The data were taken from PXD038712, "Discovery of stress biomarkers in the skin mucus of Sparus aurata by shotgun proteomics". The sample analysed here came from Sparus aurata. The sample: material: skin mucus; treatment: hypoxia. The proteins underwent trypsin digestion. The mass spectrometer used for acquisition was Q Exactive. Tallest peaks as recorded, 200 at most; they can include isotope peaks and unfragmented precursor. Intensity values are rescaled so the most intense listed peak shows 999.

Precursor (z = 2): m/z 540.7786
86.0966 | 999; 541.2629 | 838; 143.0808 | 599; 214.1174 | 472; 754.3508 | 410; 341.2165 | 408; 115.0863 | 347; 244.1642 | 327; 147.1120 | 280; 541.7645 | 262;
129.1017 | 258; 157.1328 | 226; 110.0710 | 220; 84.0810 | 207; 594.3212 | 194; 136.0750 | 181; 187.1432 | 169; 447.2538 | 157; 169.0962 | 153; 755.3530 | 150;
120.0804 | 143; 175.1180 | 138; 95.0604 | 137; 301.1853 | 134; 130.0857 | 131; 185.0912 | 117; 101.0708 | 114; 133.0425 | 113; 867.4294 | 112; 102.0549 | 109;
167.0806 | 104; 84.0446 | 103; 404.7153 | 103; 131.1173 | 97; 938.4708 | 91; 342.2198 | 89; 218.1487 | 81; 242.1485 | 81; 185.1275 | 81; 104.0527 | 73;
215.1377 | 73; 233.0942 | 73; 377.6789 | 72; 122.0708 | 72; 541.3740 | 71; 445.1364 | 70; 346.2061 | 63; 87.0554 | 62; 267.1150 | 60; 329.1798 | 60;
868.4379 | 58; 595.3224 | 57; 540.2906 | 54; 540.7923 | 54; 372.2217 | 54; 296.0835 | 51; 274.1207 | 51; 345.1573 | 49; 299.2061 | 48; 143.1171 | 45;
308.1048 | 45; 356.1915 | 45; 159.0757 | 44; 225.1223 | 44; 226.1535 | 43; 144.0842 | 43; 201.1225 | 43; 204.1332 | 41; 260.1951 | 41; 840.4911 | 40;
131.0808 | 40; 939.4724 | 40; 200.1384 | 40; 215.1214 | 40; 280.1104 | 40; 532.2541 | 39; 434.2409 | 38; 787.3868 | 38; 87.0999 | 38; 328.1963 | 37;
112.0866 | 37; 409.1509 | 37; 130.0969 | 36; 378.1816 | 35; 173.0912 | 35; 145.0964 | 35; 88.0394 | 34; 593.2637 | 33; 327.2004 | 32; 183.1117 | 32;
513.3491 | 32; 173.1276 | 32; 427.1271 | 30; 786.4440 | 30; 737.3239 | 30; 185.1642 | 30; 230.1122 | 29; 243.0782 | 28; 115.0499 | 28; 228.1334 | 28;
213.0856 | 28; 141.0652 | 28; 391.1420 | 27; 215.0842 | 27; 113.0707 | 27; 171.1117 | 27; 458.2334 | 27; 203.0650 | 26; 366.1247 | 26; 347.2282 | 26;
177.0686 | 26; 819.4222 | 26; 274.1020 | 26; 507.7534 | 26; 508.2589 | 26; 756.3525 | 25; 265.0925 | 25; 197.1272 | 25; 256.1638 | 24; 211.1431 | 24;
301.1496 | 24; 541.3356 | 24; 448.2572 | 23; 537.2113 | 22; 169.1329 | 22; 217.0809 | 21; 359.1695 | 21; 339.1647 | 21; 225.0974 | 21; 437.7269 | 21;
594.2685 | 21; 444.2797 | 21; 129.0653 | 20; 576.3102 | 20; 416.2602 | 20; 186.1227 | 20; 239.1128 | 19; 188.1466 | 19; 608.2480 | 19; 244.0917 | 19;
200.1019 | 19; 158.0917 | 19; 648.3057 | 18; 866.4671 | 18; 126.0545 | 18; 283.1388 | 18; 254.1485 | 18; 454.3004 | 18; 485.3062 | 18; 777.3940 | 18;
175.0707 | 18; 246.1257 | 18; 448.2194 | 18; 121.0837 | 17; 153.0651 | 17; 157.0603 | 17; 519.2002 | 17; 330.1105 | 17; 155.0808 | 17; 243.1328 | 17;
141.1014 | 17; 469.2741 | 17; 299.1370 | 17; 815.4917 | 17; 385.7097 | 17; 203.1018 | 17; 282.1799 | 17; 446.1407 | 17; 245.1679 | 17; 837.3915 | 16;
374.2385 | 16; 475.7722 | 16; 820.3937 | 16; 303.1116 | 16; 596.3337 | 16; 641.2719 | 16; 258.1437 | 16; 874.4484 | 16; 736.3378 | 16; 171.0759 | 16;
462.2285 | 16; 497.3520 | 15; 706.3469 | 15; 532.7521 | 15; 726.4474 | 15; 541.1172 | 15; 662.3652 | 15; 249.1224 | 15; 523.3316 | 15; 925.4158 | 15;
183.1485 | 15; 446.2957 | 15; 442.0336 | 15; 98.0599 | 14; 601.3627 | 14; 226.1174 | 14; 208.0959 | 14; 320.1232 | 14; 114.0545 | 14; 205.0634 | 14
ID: AAALC[Carbamidomethyl]FTQAK (prob. 99%)
PTMs: carbamidomethylation on C5; Elemental formula: C47H77N13O14S; Theoretical neutral mass: 1079.5434 Da; Share of listed intensity explained: 48%; Cleavages seen: 8 of 9; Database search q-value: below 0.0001
Assigned peaks: 84.0446 is immonium Q-NH3, 84.0810 is immonium K-NH3, 86.0966 is immonium L/I, 87.0999 is immonium L/I M+1, 101.0708 is immonium Q, 115.0863 is a2, 120.0804 is immonium F, 121.0837 is immonium F M+1, 129.1017 is y1-H2O, 130.0857 is y1-NH3, 133.0425 is immonium C(cam), 143.0808 is b2, 144.0842 is b2 M+1, 147.1120 is y1, 157.1328 is internal-AL-CO, 185.1275 is internal-AL, 186.1227 is a3, 200.1019 is internal-QA, 200.1384 is y2-H2O, 201.1225 is y2-NH3, 214.1174 is b3, 215.1214 is b3 M+1, 218.1487 is y2, 230.1122 is internal-TQ, 246.1257 is internal-LC[Carbamidomethyl]-CO, 249.1224 is internal-FT, 256.1638 is internal-AAL, 274.1207 is internal-LC[Carbamidomethyl], 280.1104 is internal-C[Carbamidomethyl]F-CO, 283.1388 is internal-TQA-H2O, 299.2061 is a4, 301.1496 is internal-TQA, 308.1048 is internal-C[Carbamidomethyl]F, 327.2004 is b4, 328.1963 is y3-H2O, 329.1798 is y3-NH3, 345.1573 is internal-ALC[Carbamidomethyl], 346.2061 is y3, 377.6789 is y6++, 378.1816 is y6++ M+1, 391.1420 is internal-C[Carbamidomethyl]FT-H2O, 409.1509 is internal-C[Carbamidomethyl]FT, 447.2538 is y4, 448.2194 is internal-FTQA, 448.2572 is y4 M+1, 537.2113 is internal-C[Carbamidomethyl]FTQ, 576.3102 is y5-H2O, 594.3212 is y5, 595.3224 is y5 M+1, 736.3378 is y6-H2O, 737.3239 is y6-NH3, 754.3508 is y6, 755.3530 is y6 M+1, 756.3525 is y6 M+2, 867.4294 is y7, 868.4379 is y7 M+1, 938.4708 is y8, 939.4724 is y8 M+1